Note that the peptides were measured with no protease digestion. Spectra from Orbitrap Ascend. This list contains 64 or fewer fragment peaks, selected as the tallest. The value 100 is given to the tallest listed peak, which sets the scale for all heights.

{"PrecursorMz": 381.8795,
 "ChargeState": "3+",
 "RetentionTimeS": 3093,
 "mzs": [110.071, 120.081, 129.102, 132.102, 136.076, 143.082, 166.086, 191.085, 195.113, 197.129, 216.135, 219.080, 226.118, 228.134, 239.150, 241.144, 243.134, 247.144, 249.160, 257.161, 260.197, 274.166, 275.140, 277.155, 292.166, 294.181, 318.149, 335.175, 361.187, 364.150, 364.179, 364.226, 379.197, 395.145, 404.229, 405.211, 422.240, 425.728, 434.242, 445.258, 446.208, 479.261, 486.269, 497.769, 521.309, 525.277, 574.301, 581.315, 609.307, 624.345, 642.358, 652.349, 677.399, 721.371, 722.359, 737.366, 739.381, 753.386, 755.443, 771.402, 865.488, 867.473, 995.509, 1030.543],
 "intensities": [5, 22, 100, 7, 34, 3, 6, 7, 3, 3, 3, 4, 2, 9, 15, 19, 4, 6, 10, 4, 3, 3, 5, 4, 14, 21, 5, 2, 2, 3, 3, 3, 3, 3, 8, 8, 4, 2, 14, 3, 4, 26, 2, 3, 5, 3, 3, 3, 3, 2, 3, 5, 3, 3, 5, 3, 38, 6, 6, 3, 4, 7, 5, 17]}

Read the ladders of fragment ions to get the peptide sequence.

Converting the precursor at m/z 381.8795 (3+) to neutral mass gives 1142.617 Da.

Reading the y ions from the C-terminus, with water plus a proton (19.018) as the start:
y1 166.086: +147.068 = F
y2 294.181: +128.095 = K
y3 422.240: +128.059 = Q
y4 521.309: +99.069 = V
y5 652.349: +131.040 = M
y6 739.381: +87.032 = S
y7 867.473: +128.092 = K
y8 1030.543: +163.070 = Y
MH+ - last y ion: 113.08 = L/I

The spectrum matches IYKSMVQKF, whose calculated mass is 1142.616 Da. These steps cannot tell L from I.

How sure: 0.99
Peak labels:
166.086,y1
294.181,y2
422.240,y3
521.309,y4
652.349,y5
739.381,y6
867.473,y7
434.242,y7^2
1030.543,y8
277.155,b2
425.728,b7^2
404.229,y3-H2O
405.211,y3-NH3
721.371,y6-H2O
722.359,y6-NH3
361.187,y6-H2O^2
249.160,a2
318.149,internal SMV
379.197,internal YKS
446.208,internal SMVQ
120.081,immonium F
136.076,immonium Y